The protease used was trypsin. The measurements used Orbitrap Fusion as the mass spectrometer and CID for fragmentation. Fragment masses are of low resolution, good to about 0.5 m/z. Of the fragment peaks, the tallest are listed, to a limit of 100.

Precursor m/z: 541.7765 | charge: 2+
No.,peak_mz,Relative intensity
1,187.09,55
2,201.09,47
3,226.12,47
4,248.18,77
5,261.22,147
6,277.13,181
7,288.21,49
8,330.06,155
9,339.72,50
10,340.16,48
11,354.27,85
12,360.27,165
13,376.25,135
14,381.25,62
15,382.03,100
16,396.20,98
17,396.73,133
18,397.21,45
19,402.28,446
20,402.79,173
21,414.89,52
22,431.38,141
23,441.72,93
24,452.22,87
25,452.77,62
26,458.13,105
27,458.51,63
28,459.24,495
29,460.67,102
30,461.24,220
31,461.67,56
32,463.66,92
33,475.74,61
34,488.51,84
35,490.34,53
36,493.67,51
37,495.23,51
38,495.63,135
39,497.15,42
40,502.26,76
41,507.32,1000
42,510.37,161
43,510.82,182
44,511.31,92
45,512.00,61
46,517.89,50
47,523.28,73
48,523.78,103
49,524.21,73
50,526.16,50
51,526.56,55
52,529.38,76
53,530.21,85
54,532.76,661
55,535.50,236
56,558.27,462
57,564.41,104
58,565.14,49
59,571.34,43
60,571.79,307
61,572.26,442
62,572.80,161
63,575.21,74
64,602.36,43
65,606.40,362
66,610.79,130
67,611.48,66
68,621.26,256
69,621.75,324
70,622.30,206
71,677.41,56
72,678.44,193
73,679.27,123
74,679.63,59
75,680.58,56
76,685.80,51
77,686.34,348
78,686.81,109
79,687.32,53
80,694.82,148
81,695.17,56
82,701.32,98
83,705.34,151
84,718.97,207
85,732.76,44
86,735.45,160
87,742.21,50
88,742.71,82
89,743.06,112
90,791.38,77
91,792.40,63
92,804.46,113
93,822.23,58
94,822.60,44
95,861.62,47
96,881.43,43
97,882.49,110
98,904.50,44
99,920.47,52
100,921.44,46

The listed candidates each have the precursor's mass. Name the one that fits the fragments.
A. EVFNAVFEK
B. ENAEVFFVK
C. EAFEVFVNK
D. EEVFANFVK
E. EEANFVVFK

Answer: C
Matched b and y ions by option: 4 for A, 0 for B, 9 for C, 1 for D and 1 for E.

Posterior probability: 99%
Fragment matches:
201.09 → b2
261.22 → y2
330.06 → b3-H2O
360.27 → y3
459.24 → b4-H2O
490.34 → y4-NH3
507.32 → y4
532.76 → precursor-H2O^2
558.27 → b5-H2O
606.40 → y5
705.34 → b6-H2O
735.45 → y6
804.46 → b7-H2O
882.49 → y7